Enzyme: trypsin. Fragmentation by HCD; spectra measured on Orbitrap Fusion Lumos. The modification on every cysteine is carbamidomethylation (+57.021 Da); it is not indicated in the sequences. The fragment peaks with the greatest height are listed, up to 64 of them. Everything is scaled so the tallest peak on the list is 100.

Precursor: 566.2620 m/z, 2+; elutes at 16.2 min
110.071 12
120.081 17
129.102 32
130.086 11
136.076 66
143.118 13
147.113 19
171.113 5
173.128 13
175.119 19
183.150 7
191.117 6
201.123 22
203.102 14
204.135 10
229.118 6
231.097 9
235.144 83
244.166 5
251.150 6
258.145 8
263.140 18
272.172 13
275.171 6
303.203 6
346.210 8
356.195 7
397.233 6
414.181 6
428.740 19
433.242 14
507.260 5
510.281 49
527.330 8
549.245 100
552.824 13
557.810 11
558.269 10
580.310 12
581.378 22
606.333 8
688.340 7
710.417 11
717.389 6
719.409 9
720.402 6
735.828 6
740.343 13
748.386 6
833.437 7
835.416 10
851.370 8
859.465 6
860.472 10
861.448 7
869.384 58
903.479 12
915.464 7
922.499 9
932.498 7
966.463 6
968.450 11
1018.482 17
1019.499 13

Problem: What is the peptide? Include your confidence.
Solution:
- YVECFSAQK [99%]

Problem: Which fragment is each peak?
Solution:
* 235.144 = a2
* 136.076 = imm Y
* 869.384 = y7
* 129.102 = y1-H2O
* 147.113 = y1
* 263.140 = b2
* 120.081 = imm F
* 433.242 = y4
* 740.343 = y6
* 580.310 = y5
* 130.086 = y1-NH3
* 968.450 = y8
* 346.210 = y3
* 851.370 = y7-H2O
* 258.145 = y2-NH3
* 275.171 = y2

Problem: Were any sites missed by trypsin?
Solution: Zero missed sites.

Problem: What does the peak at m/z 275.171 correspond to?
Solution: The annotation at m/z 275.171 is y2, which stands for the last 2 residues (QK), charge 1+.

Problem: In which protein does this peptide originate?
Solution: Receptor-type tyrosine-protein phosphatase gamma (PTPRG, P23470), residues 1164 to 1172.